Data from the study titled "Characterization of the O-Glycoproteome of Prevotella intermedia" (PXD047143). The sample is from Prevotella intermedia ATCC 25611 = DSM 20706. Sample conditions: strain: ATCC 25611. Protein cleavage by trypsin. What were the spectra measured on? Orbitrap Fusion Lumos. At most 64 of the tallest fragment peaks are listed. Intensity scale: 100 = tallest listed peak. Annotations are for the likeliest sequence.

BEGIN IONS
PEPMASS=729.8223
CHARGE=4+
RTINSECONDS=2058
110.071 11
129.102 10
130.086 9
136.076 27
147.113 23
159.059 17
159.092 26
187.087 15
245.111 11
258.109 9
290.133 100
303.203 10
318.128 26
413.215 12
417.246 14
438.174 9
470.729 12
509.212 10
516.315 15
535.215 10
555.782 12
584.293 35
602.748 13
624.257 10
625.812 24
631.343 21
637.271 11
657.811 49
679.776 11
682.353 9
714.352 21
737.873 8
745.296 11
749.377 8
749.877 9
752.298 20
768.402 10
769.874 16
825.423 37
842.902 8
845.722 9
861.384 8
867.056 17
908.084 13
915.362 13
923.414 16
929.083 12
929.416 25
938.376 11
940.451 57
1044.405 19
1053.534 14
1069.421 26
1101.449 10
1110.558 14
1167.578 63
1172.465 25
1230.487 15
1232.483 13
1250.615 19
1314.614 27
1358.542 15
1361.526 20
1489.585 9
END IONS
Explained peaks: 147.113 -> y(1), 303.203 -> y(3), 417.246 -> y(4), 516.315 -> y(5), 631.343 -> y(6), 768.402 -> y(7), 825.423 -> y(8), 413.215 -> y(8)²⁺, 940.451 -> y(9), 470.729 -> y(9)²⁺, 1053.534 -> y(10), 1110.558 -> y(11), 555.782 -> y(11)²⁺, 1167.578 -> y(12), 584.293 -> y(12)²⁺, 1314.614 -> y(13), 657.811 -> y(13)²⁺, 714.352 -> y(14)²⁺, 842.902 -> y(16)²⁺, 867.056 -> y(24)³⁺, 929.083 -> y(25)³⁺, 318.128 -> b(2), 1069.421 -> b(9), 535.215 -> b(9)²⁺, 1232.483 -> b(10), 1361.526 -> b(11), 1489.585 -> b(12), 745.296 -> b(12)²⁺, 129.102 -> y(1)-H2O, 130.086 -> y(1)-NH3, 1250.615 -> y(13)-CH4SO, 625.812 -> y(13)-CH4SO²⁺, 682.353 -> y(14)-CH4SO²⁺, 769.874 -> y(15)-NH3²⁺, 290.133 -> a(2), 258.109 -> internal EQ, 438.174 -> internal DNAH, 110.071 -> H immonium, 136.076 -> Y immonium, 159.092 -> W immonium, 929.416 -> y(25)³⁺+i
Match: MWDNAHAQDYEQIM(ox)GGIDGHDVNGVK (confidence 99%)
Elemental formula: C123H182N36O43S2; Monoisotopic mass: 2915.2603 Da; Explained intensity: 75%; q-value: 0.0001; Protein match: DUF2723 domain-containing protein (CLI71_05220, A0A2A6EG61); Location: 459-484; Residues the ladder does not order: D3-D9, G24-V25